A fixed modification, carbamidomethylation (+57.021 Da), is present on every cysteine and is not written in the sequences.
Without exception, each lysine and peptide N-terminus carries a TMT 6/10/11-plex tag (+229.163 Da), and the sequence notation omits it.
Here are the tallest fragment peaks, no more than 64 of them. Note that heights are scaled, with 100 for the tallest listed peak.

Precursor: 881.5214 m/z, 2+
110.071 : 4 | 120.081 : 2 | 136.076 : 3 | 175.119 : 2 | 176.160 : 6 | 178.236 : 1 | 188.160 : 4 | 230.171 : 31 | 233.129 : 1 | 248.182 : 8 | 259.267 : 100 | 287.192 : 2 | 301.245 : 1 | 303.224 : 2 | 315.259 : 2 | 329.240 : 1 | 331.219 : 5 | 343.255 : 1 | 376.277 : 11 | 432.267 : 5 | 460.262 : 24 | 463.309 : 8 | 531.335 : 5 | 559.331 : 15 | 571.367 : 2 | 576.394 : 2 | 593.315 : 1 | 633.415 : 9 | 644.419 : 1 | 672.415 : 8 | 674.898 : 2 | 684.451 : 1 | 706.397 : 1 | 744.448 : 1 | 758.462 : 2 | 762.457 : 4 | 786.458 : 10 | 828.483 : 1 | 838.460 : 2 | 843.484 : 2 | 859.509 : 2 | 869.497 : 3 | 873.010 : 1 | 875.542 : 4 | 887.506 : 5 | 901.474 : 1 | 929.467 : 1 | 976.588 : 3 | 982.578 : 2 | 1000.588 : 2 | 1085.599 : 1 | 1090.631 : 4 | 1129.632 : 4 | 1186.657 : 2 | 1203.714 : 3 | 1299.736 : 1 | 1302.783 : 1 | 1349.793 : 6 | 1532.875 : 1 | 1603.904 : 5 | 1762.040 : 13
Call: TEVLNTLEGLSK
Confidence in the match: 99%
Formula: C72[13C]8H138N16[15N]2O25
Theoretical neutral mass: 1761.0290 Da
Error: -0.4 ppm
Explained intensity: 54%
Backbone bonds with an ion: 11 of 11
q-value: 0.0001
Protein's organism: Bacillus subtilis
Order not shown by the fragments: none
Fragment matches: 230.171 -> intact tag, 303.224 -> a1, 331.219 -> b1, 376.277 -> y1, 432.267 -> a2, 460.262 -> b2, 463.309 -> y2, 531.335 -> a3, 559.331 -> b3, 576.394 -> y3, 633.415 -> y4, 644.419 -> a4, 672.415 -> b4, 744.448 -> y5-18, 758.462 -> a5, 762.457 -> y5, 786.458 -> b5, 859.509 -> a6, 869.497 -> b6-18, 873.010 -> prec-17^2, 875.542 -> y6, 887.506 -> b6, 976.588 -> y7, 982.578 -> b7-18, 1000.588 -> b7, 1090.631 -> y8, 1129.632 -> b8, 1186.657 -> b9, 1203.714 -> y9, 1299.736 -> b10, 1302.783 -> y10, 1762.040 -> prec

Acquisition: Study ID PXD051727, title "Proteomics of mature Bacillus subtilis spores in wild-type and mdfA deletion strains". The sample derives from Bacillus subtilis PY79. Conditions of this sample: strain: PY79; material: mature spores; extract: high pH reversed-phase peptide fraction; fraction: 5. Proteolytic enzyme: trypsin. The experiment used Orbitrap Fusion as its mass spectrometer.